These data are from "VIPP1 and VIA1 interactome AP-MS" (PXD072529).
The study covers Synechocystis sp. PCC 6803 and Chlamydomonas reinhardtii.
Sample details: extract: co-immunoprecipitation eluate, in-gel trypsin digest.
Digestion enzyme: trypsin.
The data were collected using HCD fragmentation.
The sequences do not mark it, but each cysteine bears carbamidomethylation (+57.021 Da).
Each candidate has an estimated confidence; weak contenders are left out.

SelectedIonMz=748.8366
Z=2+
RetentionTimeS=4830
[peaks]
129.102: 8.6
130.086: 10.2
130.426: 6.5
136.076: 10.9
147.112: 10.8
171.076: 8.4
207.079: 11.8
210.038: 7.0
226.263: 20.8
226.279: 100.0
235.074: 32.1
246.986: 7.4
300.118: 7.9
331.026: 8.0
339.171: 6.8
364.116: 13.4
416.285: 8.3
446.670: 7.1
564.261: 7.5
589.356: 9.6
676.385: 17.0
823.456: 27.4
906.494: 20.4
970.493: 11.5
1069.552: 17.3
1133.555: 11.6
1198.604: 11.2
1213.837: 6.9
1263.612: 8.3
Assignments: y1 +K 147.112 | y5 589.356 | y6 +S 676.385 | y7 +F 823.456 | y8 +M[+15.9949] 970.493 | y9 +Y 1133.555 | b2 +M[+15.9949]S 235.074 | b3 +E 364.116 | y1-H2O 129.102 | y1-NH3 130.086 | y8-CH4SO 906.494 | y9-CH4SO 1069.552 | y10-CH4SO 1198.604 | b2-CH4SO 171.076 | b3-CH4SO 300.118 | a2 207.079 | immonium Y 136.076
Best hit: M[+15.9949]SEYM[+15.9949]FSLDTIK 0.99
Modifications: oxidation on M1 and oxidation on M5
Chemical formula: C65H101N13O23S2
Precursor mass error: +0.8 ppm
Backbone bonds with an ion: 7 of 11
Taxon: Chlamydomonas reinhardtii
Observed mass: 1495.659 Da
Residues whose order the peaks leave open: M1-S2, L8-I11